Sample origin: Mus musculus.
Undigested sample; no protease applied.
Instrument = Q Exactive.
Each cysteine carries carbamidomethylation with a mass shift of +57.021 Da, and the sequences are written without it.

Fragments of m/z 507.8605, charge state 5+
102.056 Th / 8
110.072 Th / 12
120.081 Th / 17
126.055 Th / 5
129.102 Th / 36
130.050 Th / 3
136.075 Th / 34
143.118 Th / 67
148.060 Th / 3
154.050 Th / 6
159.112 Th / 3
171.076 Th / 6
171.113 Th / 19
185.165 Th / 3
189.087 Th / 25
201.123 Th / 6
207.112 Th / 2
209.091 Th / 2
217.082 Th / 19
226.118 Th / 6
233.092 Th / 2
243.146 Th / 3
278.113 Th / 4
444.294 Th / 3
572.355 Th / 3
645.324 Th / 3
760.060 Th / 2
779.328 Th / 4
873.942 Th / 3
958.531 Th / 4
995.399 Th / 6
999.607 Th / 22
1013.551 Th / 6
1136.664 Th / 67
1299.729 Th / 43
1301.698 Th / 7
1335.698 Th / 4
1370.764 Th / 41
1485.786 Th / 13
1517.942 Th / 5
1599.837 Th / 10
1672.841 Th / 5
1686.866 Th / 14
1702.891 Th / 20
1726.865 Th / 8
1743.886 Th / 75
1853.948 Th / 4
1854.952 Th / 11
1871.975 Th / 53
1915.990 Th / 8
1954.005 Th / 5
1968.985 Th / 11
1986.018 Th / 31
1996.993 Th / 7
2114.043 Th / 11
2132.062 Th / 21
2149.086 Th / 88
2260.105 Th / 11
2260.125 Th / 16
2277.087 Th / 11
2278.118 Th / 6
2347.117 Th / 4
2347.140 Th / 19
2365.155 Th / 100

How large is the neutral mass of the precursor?
Computed: 2534.266 Da. Method: (m/z − 1.00728) × 5.

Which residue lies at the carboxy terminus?
Alanine [A].

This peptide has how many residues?
Its length is 23 residues.

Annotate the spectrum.
102.056 E immonium, 110.072 H immonium, 136.075 Y immonium, 143.118 a2, 171.113 b2, 189.087 SE-28 internal, 217.082 SE internal, 243.146 NK internal, 278.113 YN internal, 444.294 y4, 572.355 y5, 999.607 y9, 1136.664 y10, 1299.729 y11, 1370.764 y12, 1485.786 y13, 1599.837 y14, 1686.866 y15, 1726.865 y16-17, 1743.886 y16, 1853.948 y17-18, 1854.952 y17-17, 1871.975 y17, 1968.985 y18-17, 1986.018 y18, 2132.062 y19-17, 2149.086 y19, 2260.125 y20-18, 2278.118 y20, 2347.140 y21-18, 2365.155 y21

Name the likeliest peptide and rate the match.
AVSEYNKGSNDAYHSRAIQVVRA
Estimated probability: 99%
Other possibilities: nothing close

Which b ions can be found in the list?
b2.

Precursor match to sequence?
The calculated m/z equals 507.8598; accordingly, the error equals +1.4 ppm.

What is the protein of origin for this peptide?
Cystatin-C (Cst3, P21460), residues 50 to 72.

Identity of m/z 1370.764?
The signal at m/z 1370.764 corresponds to y12, namely the last 12 residues (AYHSRAIQVVRA), charge 1+.